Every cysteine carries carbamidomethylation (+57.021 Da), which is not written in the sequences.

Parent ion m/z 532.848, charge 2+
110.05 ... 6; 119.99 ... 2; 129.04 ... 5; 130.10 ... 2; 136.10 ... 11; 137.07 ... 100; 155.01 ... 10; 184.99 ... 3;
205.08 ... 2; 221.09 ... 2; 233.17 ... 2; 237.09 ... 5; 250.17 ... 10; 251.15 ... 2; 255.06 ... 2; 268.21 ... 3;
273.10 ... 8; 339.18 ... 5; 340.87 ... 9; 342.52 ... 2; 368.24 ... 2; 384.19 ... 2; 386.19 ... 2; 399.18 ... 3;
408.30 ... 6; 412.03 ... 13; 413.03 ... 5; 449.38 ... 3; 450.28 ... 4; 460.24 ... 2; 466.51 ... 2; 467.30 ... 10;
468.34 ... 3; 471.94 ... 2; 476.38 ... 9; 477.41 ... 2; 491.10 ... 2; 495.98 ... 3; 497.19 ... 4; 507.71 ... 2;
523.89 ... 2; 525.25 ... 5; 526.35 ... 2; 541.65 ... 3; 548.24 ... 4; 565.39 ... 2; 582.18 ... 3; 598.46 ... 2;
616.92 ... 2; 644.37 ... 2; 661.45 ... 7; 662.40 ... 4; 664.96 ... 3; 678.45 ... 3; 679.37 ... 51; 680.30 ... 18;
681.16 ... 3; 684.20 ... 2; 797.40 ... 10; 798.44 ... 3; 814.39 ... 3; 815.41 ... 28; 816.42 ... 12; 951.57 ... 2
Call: LK(+8)K(+8)PDQAIK(+8)
P(correct): 0.99
Molecular formula: C29[13C]18H85N7[15N]6O13; Protein: Acylamino-acid-releasing enzyme (APEH, P13798)
Fragment assignments:
137.07: y1-18
679.37: y6
815.41: y7
680.30: y6+i
816.42: y7+i
250.17: b2
467.30: y4
155.01: y1
797.40: b7
476.38: y8(2+)
408.30: y7(2+)
339.18: y3
450.28: y4-17
582.18: y5
268.21: y2
468.34: y4+i
951.57: y8
386.19: b3
368.24: b3-18
233.17: b2-17

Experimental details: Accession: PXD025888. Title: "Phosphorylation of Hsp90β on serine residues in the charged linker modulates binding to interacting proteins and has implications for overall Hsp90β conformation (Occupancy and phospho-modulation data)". Sample from Homo sapiens. Tandem mass spectra were obtained on Orbitrap Fusion. The fragment scans are low resolution (about ±0.5 m/z).